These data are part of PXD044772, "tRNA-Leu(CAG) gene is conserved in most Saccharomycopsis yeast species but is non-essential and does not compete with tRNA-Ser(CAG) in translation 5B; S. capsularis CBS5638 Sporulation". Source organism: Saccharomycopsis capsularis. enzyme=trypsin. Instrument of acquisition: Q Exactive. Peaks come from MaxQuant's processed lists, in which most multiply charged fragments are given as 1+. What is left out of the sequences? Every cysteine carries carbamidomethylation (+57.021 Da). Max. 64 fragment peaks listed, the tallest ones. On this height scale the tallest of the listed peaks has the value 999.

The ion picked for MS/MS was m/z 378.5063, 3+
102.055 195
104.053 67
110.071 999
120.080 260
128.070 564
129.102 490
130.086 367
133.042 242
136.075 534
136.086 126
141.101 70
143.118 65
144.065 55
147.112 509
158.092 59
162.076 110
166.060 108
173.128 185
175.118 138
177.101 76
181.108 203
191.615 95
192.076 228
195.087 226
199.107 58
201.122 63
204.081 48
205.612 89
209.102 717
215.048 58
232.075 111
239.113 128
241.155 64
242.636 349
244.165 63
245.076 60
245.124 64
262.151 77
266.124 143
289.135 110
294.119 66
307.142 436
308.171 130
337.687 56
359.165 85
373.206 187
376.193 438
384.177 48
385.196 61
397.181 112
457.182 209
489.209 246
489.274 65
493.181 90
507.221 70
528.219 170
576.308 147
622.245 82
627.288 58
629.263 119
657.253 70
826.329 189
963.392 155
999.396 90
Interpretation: VAHGFDEACK (prob. 99%)
Modifications: only the fixed ones | Monoisotopic mass: 1132.4971 Da | Error: -0.1 ppm | Cleavages seen: 6 of 9 | Protein match: T-complex protein 1 subunit epsilon (DASC09_047060, A0AAV5QS21) | Residues: 142-151 | Neutral mass: 1132.497 Da | Stretches of unproven order: V1-A2, G4-F5, E7-A8
Matched peaks:
- 147.112: y1
- 307.142: y2
- 507.221: y4
- 622.245: y5
- 826.329: y7
- 963.392: y8
- 308.171: b3
- 627.288: b6
- 129.102: y1-H2O
- 130.086: y1-NH3
- 489.209: y4-H2O
- 143.118: a2
- 266.124: int AHG
- 457.182: int HGFD
- 102.055: imm. E
- 110.071: imm. H
- 120.080: imm. F
- 133.042: imm. C(cam)